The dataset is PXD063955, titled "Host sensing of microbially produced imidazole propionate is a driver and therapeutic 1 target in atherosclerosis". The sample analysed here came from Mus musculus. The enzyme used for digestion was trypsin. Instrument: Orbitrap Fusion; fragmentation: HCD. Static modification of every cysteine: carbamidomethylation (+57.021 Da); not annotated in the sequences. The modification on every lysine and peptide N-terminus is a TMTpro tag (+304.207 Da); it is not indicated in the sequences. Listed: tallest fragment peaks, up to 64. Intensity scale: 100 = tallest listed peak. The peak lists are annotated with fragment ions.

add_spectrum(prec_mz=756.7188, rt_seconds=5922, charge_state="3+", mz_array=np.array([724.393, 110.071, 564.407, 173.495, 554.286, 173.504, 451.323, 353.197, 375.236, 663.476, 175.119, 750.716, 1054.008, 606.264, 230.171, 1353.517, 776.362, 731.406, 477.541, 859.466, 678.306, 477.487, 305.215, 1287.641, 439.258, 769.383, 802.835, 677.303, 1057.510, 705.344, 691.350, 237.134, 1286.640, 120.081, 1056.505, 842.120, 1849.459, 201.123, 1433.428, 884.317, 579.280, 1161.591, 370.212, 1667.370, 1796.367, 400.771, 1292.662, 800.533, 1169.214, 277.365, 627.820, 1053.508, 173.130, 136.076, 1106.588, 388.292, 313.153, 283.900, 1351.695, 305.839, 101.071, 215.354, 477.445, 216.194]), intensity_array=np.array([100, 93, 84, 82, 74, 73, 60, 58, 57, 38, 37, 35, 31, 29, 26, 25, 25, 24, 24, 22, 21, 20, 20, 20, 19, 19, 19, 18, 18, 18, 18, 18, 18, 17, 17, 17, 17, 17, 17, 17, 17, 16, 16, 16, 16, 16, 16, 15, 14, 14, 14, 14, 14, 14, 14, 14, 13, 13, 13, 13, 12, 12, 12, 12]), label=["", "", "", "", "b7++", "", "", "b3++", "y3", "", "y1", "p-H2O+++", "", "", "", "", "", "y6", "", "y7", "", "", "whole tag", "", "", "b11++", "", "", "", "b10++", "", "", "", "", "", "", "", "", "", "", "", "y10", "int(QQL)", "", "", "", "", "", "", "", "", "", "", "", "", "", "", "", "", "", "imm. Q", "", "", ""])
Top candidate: REDSLSDSSQQLQDSLR
Confidence: 0.90
Modifications: only the fixed ones
Elemental formula: C85[13C]7H155N27[15N]2O37
Calculated mass: 2267.1314 Da
Precursor error: +1.4 ppm
Share of listed intensity explained: 24%
Cleavages seen: 6 of 16
Protein match: ELKS/Rab6-interacting/CAST family member 1 (Erc1, Q99MI1)
Organism: Mus musculus
Order not shown by the fragments: R1-D3, S4-D7, S8-Q10, L12-D14, S15-L16